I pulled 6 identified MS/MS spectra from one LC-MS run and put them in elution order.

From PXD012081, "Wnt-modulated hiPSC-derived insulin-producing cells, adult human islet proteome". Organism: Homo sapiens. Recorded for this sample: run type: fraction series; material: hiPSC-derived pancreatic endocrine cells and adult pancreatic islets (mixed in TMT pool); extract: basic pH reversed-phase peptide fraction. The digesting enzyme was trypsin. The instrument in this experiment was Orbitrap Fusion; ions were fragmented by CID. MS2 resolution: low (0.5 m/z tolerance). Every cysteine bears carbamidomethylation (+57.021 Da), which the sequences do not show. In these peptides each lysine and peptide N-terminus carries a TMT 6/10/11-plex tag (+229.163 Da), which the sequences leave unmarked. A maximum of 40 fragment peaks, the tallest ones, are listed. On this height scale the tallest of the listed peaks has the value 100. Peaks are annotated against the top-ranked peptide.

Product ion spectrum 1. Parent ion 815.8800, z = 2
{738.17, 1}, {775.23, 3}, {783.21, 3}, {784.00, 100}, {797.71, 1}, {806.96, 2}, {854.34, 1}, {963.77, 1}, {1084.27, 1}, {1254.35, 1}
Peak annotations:
  806.96 parent-H2O++
Candidate peptides: {"M[Oxidation]GITEYNNQCR": "90%"}

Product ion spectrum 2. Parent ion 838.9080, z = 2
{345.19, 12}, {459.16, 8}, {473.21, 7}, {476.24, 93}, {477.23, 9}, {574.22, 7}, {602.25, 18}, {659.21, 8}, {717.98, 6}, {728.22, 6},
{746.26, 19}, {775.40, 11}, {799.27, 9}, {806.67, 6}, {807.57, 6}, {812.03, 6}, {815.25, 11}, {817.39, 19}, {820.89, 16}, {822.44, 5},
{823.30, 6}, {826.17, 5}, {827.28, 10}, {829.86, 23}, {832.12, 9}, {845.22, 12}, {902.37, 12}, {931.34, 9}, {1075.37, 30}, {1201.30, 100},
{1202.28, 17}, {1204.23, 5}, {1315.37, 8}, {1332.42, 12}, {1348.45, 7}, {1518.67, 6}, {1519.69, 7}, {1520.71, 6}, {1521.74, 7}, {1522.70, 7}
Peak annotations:
  1201.30 b10+
  476.24 y4+
  1075.37 y11+
  829.86 parent-H2O++
  746.26 b5+
  817.39 a6+
  602.25 b3+
  1202.28 b10+ 13C
  902.37 b7+
  1332.42 y13+
  345.19 b1+
  845.22 b6+
  815.25 y8-NH3+
  775.40 y7+
  827.28 b6-H2O+
  832.12 y8+
  477.23 y4+ 13C
  931.34 y9+
  459.16 y4-NH3+
  659.21 b4+
  1315.37 y13-NH3+
  473.21 b2+
  1348.45 b11+
  728.22 b5-H2O+
Candidate peptides: {"DQEGSVGPSDFGPR": "99%"}

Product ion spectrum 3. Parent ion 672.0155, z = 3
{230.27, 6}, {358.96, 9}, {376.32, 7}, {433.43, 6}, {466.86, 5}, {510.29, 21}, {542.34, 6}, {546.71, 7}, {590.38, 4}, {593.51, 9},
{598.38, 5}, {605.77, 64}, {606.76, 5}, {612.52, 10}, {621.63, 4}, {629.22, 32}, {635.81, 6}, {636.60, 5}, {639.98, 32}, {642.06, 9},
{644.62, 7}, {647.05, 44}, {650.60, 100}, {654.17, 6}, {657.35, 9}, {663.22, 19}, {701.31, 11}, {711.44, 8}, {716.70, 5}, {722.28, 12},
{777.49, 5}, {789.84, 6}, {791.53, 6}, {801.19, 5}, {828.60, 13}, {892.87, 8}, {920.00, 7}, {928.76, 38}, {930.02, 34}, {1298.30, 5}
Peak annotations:
  647.05 b7++
  828.60 y10++
  722.28 y4+
  593.51 y3+
  358.96 b2++ or b1+
  711.44 b8++
  376.32 y1+
  791.53 b9++
  433.43 y2+
  716.70 b2+
Candidate peptides: {"EKPFGCDECGK": "99%"}

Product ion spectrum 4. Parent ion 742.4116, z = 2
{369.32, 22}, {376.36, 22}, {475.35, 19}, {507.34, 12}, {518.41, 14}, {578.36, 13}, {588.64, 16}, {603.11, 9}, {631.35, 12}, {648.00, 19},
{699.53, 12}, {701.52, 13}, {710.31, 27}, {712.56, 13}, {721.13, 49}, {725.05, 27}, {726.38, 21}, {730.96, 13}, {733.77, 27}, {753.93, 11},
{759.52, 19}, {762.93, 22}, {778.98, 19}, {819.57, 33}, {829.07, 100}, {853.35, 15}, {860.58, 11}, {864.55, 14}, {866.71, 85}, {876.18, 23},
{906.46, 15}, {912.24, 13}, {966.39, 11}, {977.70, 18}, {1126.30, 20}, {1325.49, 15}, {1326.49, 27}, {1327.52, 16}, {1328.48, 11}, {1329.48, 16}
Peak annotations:
  376.36 y1+
  759.52 b4+
  977.70 b6+
  906.46 b5+
  853.35 y5+
  518.41 b2+
  578.36 y3+
  631.35 b3+
  507.34 y2+
  966.39 y6+
Candidate peptides: {"QCLQFAMK": "99%"}

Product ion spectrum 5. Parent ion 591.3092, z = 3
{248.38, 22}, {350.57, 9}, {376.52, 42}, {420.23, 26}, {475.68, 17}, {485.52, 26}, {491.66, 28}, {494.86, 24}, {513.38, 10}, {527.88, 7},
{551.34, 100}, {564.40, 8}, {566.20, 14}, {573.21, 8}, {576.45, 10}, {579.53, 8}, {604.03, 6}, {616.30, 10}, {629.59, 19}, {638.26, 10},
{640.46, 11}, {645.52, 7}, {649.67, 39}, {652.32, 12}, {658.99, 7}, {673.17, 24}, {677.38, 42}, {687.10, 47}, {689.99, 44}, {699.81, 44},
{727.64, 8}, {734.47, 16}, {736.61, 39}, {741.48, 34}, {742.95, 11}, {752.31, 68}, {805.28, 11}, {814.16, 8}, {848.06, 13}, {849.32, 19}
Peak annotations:
  689.99 b10-H2O++
  376.52 y1+
  649.67 b9++
  420.23 y5++
  475.68 y2+ or y6-H2O++
  734.47 b4+
  640.46 b9-H2O++
  576.45 y3+
Candidate peptides: {"NCMVAEDFTVK": "90%"}

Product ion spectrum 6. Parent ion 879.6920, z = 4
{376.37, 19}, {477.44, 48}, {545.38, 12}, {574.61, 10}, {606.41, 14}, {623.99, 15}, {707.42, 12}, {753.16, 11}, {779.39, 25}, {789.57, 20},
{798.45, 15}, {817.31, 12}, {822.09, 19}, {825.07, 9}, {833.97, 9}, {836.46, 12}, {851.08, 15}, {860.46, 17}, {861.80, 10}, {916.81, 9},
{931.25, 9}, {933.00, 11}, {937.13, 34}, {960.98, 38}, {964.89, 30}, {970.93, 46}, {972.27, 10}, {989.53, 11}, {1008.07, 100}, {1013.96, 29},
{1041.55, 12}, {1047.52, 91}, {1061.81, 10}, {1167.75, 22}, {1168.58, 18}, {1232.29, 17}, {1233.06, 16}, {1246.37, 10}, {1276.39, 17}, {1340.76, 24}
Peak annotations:
  477.44 y2+
  960.98 b16++
  1340.76 b21++
  376.37 y1+
  1276.39 b20++ or y19-H2O++
  860.46 b6+
  623.99 b10++
  798.45 y10++
  606.41 y3+
  836.46 y5+
  545.38 b3+
  817.31 b13++
  707.42 y4+
  933.00 y13-H2O++
  989.53 b17++
  833.97 y11++
Candidate peptides: {"SDLPAFSAEVEEESEAGKESEETETK": "99%"}